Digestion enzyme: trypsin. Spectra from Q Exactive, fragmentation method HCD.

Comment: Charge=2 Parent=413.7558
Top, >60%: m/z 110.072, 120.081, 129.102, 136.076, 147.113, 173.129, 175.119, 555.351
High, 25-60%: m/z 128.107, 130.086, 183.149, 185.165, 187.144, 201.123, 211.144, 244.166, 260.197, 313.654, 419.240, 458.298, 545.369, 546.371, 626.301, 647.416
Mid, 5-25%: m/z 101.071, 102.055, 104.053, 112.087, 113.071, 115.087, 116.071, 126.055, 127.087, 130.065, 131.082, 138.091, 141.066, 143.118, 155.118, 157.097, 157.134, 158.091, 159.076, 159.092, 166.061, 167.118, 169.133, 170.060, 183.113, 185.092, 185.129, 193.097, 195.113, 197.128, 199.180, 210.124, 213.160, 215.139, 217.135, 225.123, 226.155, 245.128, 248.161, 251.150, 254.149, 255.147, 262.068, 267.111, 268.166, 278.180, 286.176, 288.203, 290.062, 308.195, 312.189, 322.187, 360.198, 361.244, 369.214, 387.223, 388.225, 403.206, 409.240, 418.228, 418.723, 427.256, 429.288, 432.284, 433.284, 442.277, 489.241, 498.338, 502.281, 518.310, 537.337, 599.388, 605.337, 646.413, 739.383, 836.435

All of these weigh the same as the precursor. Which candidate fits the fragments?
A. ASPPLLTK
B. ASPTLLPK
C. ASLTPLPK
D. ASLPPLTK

D, i.e. ASLPPLTK. The b and y ions that match come to 4 for A, 3 for B, 5 for C and 8 for D.

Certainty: 0.99
Fragment ions: 147.11 y1, 248.16 y2, 361.24 y3, 458.30 y4, 555.35 y5, 278.18 y5++, 159.08 b2, 369.21 b4, 129.10 y1-H2O, 130.09 y1-NH3, 537.34 y5-H2O, 141.07 b2-H2O, 254.15 b3-H2O, 131.08 a2, 244.17 a3